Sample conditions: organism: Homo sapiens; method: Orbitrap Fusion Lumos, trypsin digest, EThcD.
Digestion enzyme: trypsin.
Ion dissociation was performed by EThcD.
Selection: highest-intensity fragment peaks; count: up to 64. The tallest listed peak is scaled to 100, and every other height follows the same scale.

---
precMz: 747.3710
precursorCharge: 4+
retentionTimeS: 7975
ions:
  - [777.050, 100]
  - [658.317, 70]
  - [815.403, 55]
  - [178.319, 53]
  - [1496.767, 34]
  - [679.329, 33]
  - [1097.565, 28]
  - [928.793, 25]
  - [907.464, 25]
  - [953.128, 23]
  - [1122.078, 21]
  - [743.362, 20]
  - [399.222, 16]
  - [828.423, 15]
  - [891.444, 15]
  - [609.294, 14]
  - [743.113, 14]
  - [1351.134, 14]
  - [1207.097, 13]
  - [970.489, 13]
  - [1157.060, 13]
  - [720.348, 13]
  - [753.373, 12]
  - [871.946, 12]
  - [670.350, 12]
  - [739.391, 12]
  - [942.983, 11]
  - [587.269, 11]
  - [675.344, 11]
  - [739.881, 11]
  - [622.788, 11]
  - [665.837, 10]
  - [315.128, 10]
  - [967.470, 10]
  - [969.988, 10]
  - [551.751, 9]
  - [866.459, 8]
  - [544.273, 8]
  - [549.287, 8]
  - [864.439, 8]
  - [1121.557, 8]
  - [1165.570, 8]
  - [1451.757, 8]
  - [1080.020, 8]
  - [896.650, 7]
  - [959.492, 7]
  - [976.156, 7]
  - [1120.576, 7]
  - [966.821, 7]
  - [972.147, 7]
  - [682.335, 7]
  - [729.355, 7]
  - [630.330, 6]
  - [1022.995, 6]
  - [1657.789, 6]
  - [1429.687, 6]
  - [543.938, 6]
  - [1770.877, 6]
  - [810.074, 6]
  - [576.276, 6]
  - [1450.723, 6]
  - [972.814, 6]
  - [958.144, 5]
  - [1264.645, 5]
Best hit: ADQPFVAVNC[Carbamidomethyl]AAIPEGLLESEMFGHRK [99%]
Formula: C131H204N36O40S2; Mass error: +2.4 ppm; Matched intensity: 58%; Neutral mass: 2985.455 Da; Order not shown by the fragments: A1-D2, P4-F5, P14-G16, L18-H25
Annotation: 815.403 (y14²⁺), 543.938 (y14³⁺), 871.946 (y15²⁺), 907.464 (y16²⁺), 942.983 (y17²⁺), 1022.995 (y18²⁺), 682.335 (y18³⁺), 1080.020 (y19²⁺), 720.348 (y19³⁺), 753.373 (y20³⁺), 777.050 (y21³⁺), 810.074 (y22³⁺), 891.444 (y24³⁺), 609.294 (z10²⁺), 665.837 (z11²⁺), 1157.060 (z21²⁺), 928.793 (z25³⁺), 315.128 (b3), 658.317 (b6), 729.355 (b7), 828.423 (b8), 576.276 (c5), 675.344 (c6), 959.492 (c9), 1657.789 (c16), 1770.877 (c17), 1351.134 (c25²⁺), 953.128 (c26³⁺), 551.751 (y9-H2O²⁺), 743.113 (p-NH3⁴⁺), 544.273 (y14³⁺ 13C), 743.362 (p-NH3⁴⁺ 13C)